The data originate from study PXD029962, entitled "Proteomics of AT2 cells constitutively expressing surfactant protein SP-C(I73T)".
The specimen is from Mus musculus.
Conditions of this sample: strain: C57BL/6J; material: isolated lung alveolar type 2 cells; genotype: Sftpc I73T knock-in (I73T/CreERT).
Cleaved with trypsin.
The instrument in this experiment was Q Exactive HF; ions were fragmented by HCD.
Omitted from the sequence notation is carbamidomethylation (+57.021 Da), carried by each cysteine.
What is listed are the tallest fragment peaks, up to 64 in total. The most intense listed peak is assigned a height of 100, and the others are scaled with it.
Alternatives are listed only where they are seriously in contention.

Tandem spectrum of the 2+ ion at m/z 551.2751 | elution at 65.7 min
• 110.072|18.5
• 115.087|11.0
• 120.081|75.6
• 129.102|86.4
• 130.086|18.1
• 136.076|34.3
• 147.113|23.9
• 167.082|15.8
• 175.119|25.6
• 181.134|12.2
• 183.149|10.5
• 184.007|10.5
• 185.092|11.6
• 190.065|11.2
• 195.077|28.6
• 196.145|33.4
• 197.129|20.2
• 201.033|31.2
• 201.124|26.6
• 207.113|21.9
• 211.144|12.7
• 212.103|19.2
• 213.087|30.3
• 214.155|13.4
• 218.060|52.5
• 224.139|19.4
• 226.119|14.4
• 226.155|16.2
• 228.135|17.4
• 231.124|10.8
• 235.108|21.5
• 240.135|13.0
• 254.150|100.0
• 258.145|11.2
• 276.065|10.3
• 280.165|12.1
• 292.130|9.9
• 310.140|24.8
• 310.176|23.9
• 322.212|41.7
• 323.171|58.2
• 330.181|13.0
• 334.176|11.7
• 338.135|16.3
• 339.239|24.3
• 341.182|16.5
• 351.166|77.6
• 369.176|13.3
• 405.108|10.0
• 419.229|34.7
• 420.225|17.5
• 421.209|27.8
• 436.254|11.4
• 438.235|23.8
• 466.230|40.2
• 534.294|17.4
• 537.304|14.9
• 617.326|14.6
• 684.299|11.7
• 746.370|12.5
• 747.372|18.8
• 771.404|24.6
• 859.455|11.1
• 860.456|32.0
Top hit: GCISFVQYK
Conf.: high, 99%
Alternatives: none close
Mods: only the fixed ones
Formula: C50H76N12O14S
Protein match: EF-hand calcium-binding domain-containing protein 10 (Efcab10, Q9D581)
Protein positions: 82-90
Measured neutral mass: 1100.536 Da
Residues the ladder does not order: G1-C2, S4-F5
Ions assigned: 129.10: y1-H2O; 120.08: imm(F); 218.06: b2; 136.08: imm(Y); 421.21: y3-NH3; 771.40: y6; 310.18: y2; 147.11: y1; 438.24: y3; 130.09: y1-NH3; 420.23: y3-H2O; 537.30: y4; 334.18: y5-NH3^2; 190.07: a2